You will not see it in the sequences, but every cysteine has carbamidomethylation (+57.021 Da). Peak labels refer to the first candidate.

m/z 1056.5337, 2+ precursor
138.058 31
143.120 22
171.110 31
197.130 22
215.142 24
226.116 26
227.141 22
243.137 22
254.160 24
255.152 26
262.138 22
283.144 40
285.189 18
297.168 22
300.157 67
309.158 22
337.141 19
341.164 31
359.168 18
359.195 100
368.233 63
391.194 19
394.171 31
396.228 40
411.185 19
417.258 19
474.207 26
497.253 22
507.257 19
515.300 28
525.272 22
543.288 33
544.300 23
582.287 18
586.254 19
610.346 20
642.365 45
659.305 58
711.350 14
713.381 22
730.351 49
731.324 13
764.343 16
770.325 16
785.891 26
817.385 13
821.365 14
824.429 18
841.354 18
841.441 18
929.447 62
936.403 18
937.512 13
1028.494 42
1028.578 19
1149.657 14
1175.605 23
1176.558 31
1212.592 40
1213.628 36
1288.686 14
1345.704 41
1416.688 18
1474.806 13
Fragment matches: 359.195 [y3], 300.157 [b3], 929.447 [y10], 659.305 [y7], 730.351 [y8], 1028.494 [y11], 1345.704 [y14], 396.228 [internal PGAGL], 283.144 [internal PGAG], 171.110 [b2], 785.891 [y17(2+)], 143.120 [a2], 262.138 [y2], 824.429 [b9], 841.354 [y9-NH3], 1416.688 [y15], 1288.686 [y13], 937.512 [b10]
Leading candidate: GLELEPGAGLFVAQAGGADPDK
ID confidence: 99%
Chemical formula: C93H146N24O32
Share of listed intensity explained: 39%
Bond coverage: 13 of 21
From protein: Collagen alpha-1(XVIII) chain (COL18A1, P39060)
Protein's organism: Homo sapiens

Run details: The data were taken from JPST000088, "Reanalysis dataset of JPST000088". organism=Homo sapiens. Raw data were re-searched with three search engines and a combined score under target-decoy FDR control. Runs are repeated analyses of the same fibroblast line, with no experimental groups. Digestion of the proteins employed trypsin. Instrument: TripleTOF 5600.